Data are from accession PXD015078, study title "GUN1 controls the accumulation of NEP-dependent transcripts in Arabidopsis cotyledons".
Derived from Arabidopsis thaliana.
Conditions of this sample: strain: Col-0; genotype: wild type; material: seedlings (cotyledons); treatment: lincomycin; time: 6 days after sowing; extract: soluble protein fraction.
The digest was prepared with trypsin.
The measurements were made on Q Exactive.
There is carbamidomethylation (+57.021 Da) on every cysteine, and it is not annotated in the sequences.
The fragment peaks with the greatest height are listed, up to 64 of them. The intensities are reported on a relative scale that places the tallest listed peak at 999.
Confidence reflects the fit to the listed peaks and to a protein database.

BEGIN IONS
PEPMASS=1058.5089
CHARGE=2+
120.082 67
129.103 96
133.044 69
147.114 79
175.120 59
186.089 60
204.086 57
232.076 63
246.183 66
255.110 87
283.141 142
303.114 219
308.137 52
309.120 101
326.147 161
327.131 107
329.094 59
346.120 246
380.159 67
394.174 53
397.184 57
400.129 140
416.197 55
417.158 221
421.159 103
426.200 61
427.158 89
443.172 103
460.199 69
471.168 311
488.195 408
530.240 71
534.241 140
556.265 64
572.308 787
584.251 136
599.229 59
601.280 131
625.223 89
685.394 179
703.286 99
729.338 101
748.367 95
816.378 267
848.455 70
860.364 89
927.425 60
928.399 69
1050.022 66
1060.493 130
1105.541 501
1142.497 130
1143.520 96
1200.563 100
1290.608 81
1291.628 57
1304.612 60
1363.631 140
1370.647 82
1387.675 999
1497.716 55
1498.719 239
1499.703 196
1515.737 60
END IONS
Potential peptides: {"ANCAAIQPGQPCYLPNDVK": "98%"}
Calculated mass: 2114.9877 Da | Intensity explained: 68% | Bond coverage: 12 of 18 | Observed mass: 2115.003 Da | Residues whose order the peaks leave open: A1-N2, P8-Q10, P11-C12, P15-D17
Annotation: y1 147.114 | y2 246.183 | y5 572.308 | y6 685.394 | y7 848.455 | y9 1105.541 | y12 1387.675 | y13 1515.737 | b2 186.089 | b3 346.120 | b4 417.158 | b5 488.195 | b6 601.280 | b7 729.338 | y1-H2O 129.103 | y12-NH3 1370.647 | y13-H2O 1497.716 | y13-NH3 1498.719 | b3-NH3 329.094 | b4-NH3 400.129 | b5-NH3 471.168 | b6-NH3 584.251 | a5 460.199 | internal CA 232.076 | internal QPG 283.141 | internal CAA 303.114 | internal PND 327.131 | internal CAAI 416.197 | internal PCY 421.159 | internal PNDV 426.200 | internal GQPC 443.172 | internal PCYL 534.241 | imm(C(cam)) 133.044